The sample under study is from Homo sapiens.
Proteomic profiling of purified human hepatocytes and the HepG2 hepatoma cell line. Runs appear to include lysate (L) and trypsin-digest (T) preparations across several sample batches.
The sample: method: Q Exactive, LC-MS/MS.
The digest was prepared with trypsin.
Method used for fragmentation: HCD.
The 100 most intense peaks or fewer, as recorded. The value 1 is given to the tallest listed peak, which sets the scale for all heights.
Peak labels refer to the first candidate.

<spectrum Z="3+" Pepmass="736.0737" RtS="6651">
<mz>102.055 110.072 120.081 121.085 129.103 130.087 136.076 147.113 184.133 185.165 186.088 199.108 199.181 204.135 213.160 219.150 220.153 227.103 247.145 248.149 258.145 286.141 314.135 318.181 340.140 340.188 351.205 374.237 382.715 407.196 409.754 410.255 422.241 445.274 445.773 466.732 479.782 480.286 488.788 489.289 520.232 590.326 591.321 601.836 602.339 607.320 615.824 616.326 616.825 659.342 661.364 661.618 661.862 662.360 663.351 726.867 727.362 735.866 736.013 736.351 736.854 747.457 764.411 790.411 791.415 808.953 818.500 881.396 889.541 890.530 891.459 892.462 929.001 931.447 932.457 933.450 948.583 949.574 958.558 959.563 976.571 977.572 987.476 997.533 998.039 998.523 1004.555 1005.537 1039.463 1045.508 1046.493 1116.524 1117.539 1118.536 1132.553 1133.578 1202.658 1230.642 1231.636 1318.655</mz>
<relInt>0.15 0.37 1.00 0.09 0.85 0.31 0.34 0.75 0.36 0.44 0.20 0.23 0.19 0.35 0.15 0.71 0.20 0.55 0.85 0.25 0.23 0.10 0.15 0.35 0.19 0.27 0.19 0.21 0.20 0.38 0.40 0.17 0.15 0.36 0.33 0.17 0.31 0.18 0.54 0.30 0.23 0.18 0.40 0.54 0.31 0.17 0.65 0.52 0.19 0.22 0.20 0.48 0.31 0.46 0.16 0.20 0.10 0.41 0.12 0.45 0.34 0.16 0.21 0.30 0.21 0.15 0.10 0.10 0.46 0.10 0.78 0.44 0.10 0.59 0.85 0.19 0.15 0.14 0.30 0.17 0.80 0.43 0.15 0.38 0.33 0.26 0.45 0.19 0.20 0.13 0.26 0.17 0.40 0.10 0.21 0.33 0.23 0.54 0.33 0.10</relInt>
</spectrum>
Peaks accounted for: 147.11 is y(1), 407.20 is y(3), 591.32 is y(5), 662.36 is y(6), 790.41 is y(7), 891.46 is y(8), 1004.56 is y(9), 1133.58 is y(10), 1230.64 is y(11), 615.82 is y(11)^2, 659.34 is y(12)^2, 929.00 is y(17)^2, 997.53 is y(18)^2, 213.16 is b(2), 747.46 is b(6), 374.24 is b(6)^2, 818.50 is b(7), 409.75 is b(7)^2, 889.54 is b(8), 445.27 is b(8)^2, 976.57 is b(9), 488.79 is b(9)^2, 1202.66 is b(11), 601.84 is b(11)^2, 129.10 is y(1)-H2O, 130.09 is y(1)-NH3, 258.15 is y(2)-H2O, 607.32 is y(11)-NH3^2, 958.56 is b(9)-H2O, 479.78 is b(9)-H2O^2, 764.41 is b(14)-NH3^2, 185.17 is a(2), 199.11 is internal PE-CO, 227.10 is internal PE, 314.14 is internal SPE, 340.19 is internal PEL, 102.06 is imm E, 110.07 is imm H, 410.26 is b(7)^2 13C, 445.77 is b(8)^2 13C, 480.29 is b(9)-H2O^2 13C, 489.29 is b(9)^2 13C, 602.34 is b(11)^2 13C, 616.33 is y(11)^2 13C, 616.83 is y(11)^2 13C2, 791.42 is y(7) 13C, 892.46 is y(8) 13C, 959.56 is b(9)-H2O 13C, 977.57 is b(9) 13C, 998.04 is y(18)^2 13C, 1231.64 is y(11) 13C
Shortlist:
1. VIHRLQAASPELTQAAIMEK	99%
Chemical formula: C96H164N28O29S
Calculated mass: 2205.1940 Da
Cleavages seen: 14 of 19
Protein's organism: Homo sapiens
Stretches of unproven order: V1-I2, R4-Q6, A16-I17, M18-E19